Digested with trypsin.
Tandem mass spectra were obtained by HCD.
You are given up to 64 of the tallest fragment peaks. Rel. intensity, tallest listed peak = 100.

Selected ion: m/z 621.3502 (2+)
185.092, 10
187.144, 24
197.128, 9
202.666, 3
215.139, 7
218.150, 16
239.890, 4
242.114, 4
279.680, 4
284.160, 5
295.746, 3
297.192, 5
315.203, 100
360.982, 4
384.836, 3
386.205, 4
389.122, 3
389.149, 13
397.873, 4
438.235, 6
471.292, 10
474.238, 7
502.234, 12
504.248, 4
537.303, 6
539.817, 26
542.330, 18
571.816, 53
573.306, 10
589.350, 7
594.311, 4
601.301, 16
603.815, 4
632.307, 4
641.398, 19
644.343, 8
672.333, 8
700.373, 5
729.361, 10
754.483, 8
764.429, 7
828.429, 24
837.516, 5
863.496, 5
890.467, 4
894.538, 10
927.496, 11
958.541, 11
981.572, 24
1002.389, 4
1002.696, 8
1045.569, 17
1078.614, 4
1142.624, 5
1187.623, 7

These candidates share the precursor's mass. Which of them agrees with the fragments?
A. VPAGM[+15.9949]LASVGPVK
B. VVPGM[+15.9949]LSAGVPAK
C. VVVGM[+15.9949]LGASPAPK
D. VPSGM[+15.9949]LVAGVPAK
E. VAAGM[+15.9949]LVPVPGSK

VPSGM[+15.9949]LVAGVPAK, listed as D.

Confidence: very high
Assignments: internal-PS at 185.092 | b2 at 197.128 | y2 at 218.150 | internal-PSG at 242.114 | b3 at 284.160 | y3-H2O at 297.192 | y3 at 315.203 | internal-PSGM[+15.9949] at 389.149 | y5 at 471.292 | internal-PSGM[+15.9949]L at 502.234 | b6-CH4SO at 537.303 | y12-CH4SO(2+) at 539.817 | y6 at 542.330 | y12(2+) at 571.816 | a6 at 573.306 | precursor-CH4SO(2+) at 589.350 | b6 at 601.301 | y7 at 641.398 | b7 at 700.373 | y8 at 754.483 | b9-CH4SO at 764.429 | b9 at 828.429 | y9-CH4SO at 837.516 | b10-CH4SO at 863.496 | y10-CH4SO at 894.538 | b10 at 927.496 | y10 at 958.541 | y11-CH4SO at 981.572 | y11 at 1045.569 | y12 at 1142.624